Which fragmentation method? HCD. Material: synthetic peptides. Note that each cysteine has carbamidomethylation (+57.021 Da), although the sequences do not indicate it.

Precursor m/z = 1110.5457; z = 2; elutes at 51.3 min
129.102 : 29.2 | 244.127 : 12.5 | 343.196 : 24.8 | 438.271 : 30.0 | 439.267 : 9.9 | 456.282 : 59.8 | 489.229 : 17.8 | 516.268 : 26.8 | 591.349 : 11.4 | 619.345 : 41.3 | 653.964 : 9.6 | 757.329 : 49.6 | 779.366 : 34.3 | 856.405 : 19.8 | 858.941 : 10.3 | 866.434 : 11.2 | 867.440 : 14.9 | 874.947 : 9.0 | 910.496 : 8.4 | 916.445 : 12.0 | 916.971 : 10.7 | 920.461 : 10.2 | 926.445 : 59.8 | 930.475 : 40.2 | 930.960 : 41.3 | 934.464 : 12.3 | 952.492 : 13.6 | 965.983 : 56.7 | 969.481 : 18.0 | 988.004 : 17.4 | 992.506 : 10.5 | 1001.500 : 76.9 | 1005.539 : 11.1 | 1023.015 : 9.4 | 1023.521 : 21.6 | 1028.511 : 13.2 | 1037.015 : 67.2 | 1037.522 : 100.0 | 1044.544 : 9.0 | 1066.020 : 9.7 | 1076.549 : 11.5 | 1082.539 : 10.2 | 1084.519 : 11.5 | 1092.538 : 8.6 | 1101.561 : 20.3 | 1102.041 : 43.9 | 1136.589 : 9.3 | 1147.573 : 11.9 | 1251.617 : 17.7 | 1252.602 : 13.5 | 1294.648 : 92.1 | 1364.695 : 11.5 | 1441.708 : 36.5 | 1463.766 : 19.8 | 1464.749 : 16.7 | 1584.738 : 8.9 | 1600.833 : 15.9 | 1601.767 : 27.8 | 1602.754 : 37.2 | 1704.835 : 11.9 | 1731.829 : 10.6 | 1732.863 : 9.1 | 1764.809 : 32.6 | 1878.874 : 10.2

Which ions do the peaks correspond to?
489.229 y5; 757.329 y7 +HM; 856.405 y8 +V; 969.481 y9 +I; 1084.519 y10 +D; 1294.648 y12 +PL; 1441.708 y13 +F; 1601.767 y14 +C; 1764.809 y15 +Y; 343.196 b3 +VDK; 456.282 b4 +L; 619.345 b5 +Y; 779.366 b6 +C; 926.445 b7 +F; 1136.589 b9 +PL; 1251.617 b10 +D; 1364.695 b11 +I; 1463.766 b12 +V; 1600.833 b13 +H; 1731.829 b14 +M; 866.434 b14^2; 930.475 b15^2 +Q; 965.983 b16^2 +A; 1001.500 b17^2 +A; 1037.015 b18^2 +A; 1584.738 y14-NH3; 438.271 b4-H2O; 992.506 b17-H2O^2; 1028.511 b18-NH3^2; 591.349 a5; 1101.561 prec-H2O^2; 1102.041 prec-NH3^2; 244.127 int(DK); 1037.522 b18^2 iso1

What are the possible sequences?
VDKLYCFPLDIVHMQAAAE, probability 99%

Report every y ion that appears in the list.
y5, y7, y8, y9, y10, y12, y13, y14 and y15.

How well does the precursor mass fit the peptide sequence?
m/z calculated: 1110.5450. Resulting error: +0.6 ppm.

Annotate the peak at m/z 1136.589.
The peak at m/z 1136.589 is the ion b9, which here means the first 9 residues (VDKLYCFPL), charge 1+.